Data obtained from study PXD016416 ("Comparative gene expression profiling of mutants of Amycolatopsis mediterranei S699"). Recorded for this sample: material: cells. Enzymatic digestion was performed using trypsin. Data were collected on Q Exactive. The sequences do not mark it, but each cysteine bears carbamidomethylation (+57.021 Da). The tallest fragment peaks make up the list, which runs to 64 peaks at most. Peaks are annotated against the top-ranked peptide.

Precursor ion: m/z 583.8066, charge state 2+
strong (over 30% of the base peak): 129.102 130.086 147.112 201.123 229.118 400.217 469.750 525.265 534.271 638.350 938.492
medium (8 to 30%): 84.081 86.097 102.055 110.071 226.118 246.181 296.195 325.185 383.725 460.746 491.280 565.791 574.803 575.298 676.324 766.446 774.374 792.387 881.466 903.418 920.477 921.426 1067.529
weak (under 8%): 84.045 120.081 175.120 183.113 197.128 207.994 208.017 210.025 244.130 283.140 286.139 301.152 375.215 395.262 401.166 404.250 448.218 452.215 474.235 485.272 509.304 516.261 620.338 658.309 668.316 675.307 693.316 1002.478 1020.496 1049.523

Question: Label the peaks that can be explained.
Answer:
- immonium E-18, 84.045
- immonium K-17, 84.081
- immonium E, 102.055
- immonium F, 120.081
- y(1)-18, 129.102
- y(1)-17, 130.086
- y(1), 147.112
- a(2), 201.123
- b(2), 229.118
- internal-DK, 244.130
- y(2), 246.181
- b(3), 286.139
- internal-GDK, 301.152
- y(7)-17^2+, 375.215
- y(7)^2+, 383.725
- b(4), 401.166
- y(4), 404.250
- internal-GDKF, 448.218
- b(9)-18^2+, 452.215
- y(9)-18^2+, 460.746
- y(9)^2+, 469.750
- y(5), 491.280
- y(10)-18^2+, 525.265
- y(10)^2+, 534.271
- precursor-18^2+, 574.803
- y(6)-18, 620.338
- y(6), 638.350
- b(6), 676.324
- y(7), 766.446
- y(8), 881.466
- b(9)-18, 903.418
- y(9)-18, 920.477
- b(9), 921.426
- y(9), 938.492
- b(10)-18, 1002.478
- b(10), 1020.496
- y(10)-18, 1049.523
- y(10), 1067.529

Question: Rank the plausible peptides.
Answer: VEGDKFSGTVK
Reliability: very strong, 99%

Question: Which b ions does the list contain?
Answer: b2, b3, b4, b6, b9 and b10.

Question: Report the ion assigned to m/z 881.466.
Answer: m/z 881.466 is y(8): the last 8 residues (DKFSGTVK), charge 1+.

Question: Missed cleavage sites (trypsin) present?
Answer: Count: 1. Location: after K5.